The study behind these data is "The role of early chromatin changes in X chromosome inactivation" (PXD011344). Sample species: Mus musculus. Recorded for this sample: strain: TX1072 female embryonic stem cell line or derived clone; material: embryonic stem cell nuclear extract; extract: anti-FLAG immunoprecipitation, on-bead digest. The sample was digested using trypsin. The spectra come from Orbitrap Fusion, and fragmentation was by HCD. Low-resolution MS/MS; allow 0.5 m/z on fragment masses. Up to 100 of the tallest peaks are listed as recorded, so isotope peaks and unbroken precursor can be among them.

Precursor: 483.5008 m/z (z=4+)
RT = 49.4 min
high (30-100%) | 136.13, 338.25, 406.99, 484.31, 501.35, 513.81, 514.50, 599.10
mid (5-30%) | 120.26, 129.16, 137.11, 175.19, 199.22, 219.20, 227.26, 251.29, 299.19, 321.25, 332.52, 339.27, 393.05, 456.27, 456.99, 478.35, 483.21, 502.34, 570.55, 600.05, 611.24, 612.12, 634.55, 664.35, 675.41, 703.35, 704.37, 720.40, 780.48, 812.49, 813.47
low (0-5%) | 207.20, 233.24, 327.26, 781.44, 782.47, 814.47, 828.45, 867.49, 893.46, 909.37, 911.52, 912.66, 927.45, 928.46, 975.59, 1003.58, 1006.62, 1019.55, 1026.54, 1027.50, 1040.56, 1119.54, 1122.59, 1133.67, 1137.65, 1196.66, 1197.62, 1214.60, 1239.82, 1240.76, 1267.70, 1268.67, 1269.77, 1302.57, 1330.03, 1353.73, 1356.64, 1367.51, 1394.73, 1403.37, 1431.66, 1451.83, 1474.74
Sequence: RYIIEHVDLGAYYYR
Confidence: very high
Formula: C91H131N23O24
Calculated monoisotopic mass: 1929.9737 Da
Precursor error: +0.2 ppm
Matched intensity: 66%
Backbone bonds with an ion: 10 of 14
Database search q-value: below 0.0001
From protein: Signal-induced proliferation-associated 1-like protein 2 (Sipa1l2, Q80TE4)
Protein's organism: Mus musculus
Precursor neutral mass: 1929.974 Da
Assignments: 599.10 b10++ | 136.13 immonium Y | 501.35 y3 | 513.81 b8++ | 406.99 b6++ | 338.25 y2 | 634.55 b11++ | 664.35 y4 | 502.34 y3 isotope | 675.41 b5 | 175.19 y1 | 570.55 b9++ | 456.27 b7++ | 812.49 b6 | 129.16 a1 | 321.25 y2-NH3 | 813.47 b6 isotope | 251.29 y3++ | 1026.54 b8 | 911.52 b7 | 1267.70 b11 | 1196.66 b10 | 1197.62 b10 isotope | 1119.54 y9